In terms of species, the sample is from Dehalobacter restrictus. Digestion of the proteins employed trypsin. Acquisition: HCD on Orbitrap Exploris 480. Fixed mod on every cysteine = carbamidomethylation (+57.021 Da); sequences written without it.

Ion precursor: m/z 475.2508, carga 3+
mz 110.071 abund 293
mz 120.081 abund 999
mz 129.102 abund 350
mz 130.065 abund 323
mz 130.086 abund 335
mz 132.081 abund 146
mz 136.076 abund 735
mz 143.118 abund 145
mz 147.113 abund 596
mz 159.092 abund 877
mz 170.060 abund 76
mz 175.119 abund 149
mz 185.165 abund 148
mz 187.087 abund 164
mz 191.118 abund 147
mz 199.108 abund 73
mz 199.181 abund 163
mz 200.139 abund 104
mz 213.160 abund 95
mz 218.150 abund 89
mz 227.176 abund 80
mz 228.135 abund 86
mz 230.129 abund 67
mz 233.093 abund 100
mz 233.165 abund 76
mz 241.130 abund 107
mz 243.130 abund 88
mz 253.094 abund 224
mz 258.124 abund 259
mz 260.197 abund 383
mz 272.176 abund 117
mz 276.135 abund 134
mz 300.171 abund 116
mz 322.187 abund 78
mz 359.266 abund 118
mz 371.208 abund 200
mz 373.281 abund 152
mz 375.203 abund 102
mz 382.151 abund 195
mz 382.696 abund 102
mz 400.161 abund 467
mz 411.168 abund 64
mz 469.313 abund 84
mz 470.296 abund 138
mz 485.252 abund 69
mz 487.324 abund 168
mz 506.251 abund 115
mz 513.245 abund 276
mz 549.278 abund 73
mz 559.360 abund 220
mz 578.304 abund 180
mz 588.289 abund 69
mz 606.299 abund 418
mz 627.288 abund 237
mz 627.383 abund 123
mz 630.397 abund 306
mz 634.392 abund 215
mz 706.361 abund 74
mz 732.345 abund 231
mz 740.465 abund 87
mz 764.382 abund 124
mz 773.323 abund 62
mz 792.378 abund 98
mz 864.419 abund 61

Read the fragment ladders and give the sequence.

The precursor is at m/z 475.2508, its charge is 3+, and its neutral mass is 1422.731 Da.

Starting from water plus a proton (19.018), the y series reads from the C-terminus:
y1 147.113: +128.095 = K
y2 260.197: +113.084 = L/I
y3 359.266: +99.069 = V
y4 487.324: +128.058 = Q
y5 634.392: +147.068 = F
Remaining mass between the last y ion and MH+: 789.35 = a gap, not read here

b ions in order from the N-terminus, measured from a proton (1.007):
b2 253.094: +252.087 = a gap (could be D + H, in either order)
b3 400.161: +147.067 = F
b4 513.245: +113.084 = L/I
b5 627.288: +114.043 = N

Given the precursor mass, the b ion at 627.288 and the y ion at 634.392 break bonds that are 163.07 apart: Y

That gives {252.087}FLNYFQVLK; these steps do not settle the rest. Any L could be I.

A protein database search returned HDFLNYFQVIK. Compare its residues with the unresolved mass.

HD accounts for the 252.087 gap (calc. 252.086).
Total: 1422.730 Da calculated, 1422.731 Da from the precursor.

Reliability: 0.99
Peak identities: 110.071 is Imm-H, 120.081 is Imm-F, 129.102 is y1-H2O, 130.086 is y1-NH3, 136.076 is Imm-Y, 147.113 is y1, 185.165 is internal-VI-CO, 200.139 is internal-LN-CO, 213.160 is internal-VI, 228.135 is internal-LN, 253.094 is b2, 260.197 is y2, 276.135 is internal-FQ, 359.266 is y3, 375.203 is internal-FLN, 382.151 is b3-H2O, 400.161 is b3, 469.313 is y4-H2O, 470.296 is y4-NH3, 485.252 is a4, 487.324 is y4, 513.245 is b4, 627.288 is b5, 634.392 is y5, 773.323 is b6-NH3